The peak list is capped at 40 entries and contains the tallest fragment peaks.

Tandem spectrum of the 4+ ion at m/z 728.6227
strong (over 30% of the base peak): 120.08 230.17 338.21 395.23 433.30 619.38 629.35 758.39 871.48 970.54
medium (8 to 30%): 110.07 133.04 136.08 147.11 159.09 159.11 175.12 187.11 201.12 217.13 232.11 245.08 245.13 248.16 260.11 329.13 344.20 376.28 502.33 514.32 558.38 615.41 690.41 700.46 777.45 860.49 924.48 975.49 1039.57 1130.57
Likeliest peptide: (+229.16)-QGVDEIVC(+57.02)VSVNDPFVM(+15.99)SAWGK(+229.16) (secure, 99%)
Modified residues: a TMT 6/10/11-plex tag on the N-terminus, carbamidomethylation on C8, oxidation on M17 and a TMT 6/10/11-plex tag on K22 | Molecular formula: C123[13C]8H205N29[15N]2O39S2 | Monoisotopic mass: 2910.4661 Da | Share of listed intensity explained: 73% | Backbone bonds with an ion: 12 of 21 | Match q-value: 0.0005 | Observed mass: 2910.462 Da | Order taken from the database: Q1-V3, V9-V16
Identified fragments: 376.28 y1, 433.30 y2, 619.38 y3, 690.41 y4, 777.45 y5, 924.48 y6, 514.32 b3, 629.35 b4, 758.39 b5, 871.48 b6, 970.54 b7, 1130.57 b8, 860.49 y6-CH4SO, 159.11 int. VS-CO, 187.11 int. VS, 217.13 int. PF-CO, 232.11 int. VC(+57.02)-CO, 245.08 int. DE, 245.13 int. PF, 260.11 int. VC(+57.02), 344.20 int. PFV, 120.08 immonium F, 133.04 immonium C(cam), 159.09 immonium W, 230.17 cleaved tag

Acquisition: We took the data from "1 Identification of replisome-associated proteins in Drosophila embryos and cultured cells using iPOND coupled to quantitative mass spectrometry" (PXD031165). The biological source of the sample is Drosophila melanogaster. Sample details: extract: iPOND streptavidin pull-down of EdU-labelled nascent chromatin; multiplexed conditions: EdU pulse and thymidine chase replicates. The protein sample was treated with trypsin for digestion. These are HCD spectra.